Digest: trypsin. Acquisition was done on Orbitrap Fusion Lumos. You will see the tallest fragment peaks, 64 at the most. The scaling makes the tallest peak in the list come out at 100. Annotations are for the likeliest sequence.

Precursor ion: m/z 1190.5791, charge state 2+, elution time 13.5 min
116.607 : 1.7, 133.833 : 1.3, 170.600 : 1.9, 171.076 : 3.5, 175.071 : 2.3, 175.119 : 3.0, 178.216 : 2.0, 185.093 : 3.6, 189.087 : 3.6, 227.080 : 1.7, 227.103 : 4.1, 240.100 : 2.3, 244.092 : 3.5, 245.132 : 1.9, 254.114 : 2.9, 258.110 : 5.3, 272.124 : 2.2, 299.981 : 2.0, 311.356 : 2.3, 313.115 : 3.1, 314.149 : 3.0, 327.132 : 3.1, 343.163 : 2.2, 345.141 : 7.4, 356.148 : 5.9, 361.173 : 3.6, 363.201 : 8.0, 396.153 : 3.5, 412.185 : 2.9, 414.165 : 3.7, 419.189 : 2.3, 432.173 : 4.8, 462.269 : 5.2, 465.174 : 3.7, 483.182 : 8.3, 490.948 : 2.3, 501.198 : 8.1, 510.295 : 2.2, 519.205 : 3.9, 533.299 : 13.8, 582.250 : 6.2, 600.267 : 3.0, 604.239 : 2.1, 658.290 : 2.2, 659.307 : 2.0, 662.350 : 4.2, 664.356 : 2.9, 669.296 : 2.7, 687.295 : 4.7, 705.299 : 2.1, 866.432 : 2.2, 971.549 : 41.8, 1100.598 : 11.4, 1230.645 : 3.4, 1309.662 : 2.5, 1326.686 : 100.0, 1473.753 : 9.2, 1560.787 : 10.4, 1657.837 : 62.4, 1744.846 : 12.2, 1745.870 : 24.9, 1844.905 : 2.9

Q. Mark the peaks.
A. 175.119 y1; 363.201 y3; 462.269 y4; 533.299 y5; 662.350 y6; 971.549 y9; 1100.598 y10; 1326.686 y12; 1473.753 y13; 1560.787 y14; 1657.837 y15; 189.087 b2; 1309.662 y12-NH3; 171.076 b2-H2O; 258.110 b3-H2O; 345.141 b4-H2O; 432.173 b5-H2O; 519.205 b6-H2O; 705.299 b8-H2O; 175.071 internal-SS; 185.093 internal-SP; 227.103 internal-PE; 254.114 internal-SPS-H2O; 272.124 internal-SPS; 361.173 internal-SSSV; 419.189 internal-SPSF; 687.295 internal-PSFPEE

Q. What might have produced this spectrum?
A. STSSSSVSPSFPEEPVLEAVSTR (high, 99%)

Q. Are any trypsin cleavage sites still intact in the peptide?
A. No.

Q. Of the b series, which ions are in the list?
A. b2.

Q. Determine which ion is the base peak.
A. m/z 1326.686 corresponds to y12, i.e. the last 12 residues (PEEPVLEAVSTR), charge 1+.